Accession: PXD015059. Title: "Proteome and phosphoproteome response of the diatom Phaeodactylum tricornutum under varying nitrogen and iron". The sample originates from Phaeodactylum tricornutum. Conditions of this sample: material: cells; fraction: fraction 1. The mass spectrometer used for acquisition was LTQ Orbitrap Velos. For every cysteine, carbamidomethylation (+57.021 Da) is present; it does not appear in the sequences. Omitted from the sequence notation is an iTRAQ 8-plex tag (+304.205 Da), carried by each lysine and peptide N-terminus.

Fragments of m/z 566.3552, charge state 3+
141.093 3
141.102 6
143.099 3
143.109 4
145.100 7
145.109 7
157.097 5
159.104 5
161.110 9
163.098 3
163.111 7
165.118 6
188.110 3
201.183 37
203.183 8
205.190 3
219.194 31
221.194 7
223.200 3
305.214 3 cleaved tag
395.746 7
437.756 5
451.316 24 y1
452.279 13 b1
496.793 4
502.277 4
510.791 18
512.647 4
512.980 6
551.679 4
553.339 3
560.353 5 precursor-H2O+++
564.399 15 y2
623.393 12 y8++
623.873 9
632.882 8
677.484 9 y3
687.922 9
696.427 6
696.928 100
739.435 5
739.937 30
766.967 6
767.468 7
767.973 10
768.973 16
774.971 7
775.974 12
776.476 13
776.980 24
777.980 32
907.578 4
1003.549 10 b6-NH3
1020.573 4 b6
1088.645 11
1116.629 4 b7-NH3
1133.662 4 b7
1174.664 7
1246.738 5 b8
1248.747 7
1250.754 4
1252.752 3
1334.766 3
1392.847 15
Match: FQPTELLLK, 99%
Modified residues: only the fixed ones
Elemental formula: C66[13C]14H133N17[15N]2O20
Theoretical neutral mass: 1696.0385 Da
Mass error: +3.1 ppm
Intensity explained: 16%
Backbone bonds with an ion: 4 of 8
Measured neutral mass: 1696.044 Da
Order not shown by the fragments: Q2-L6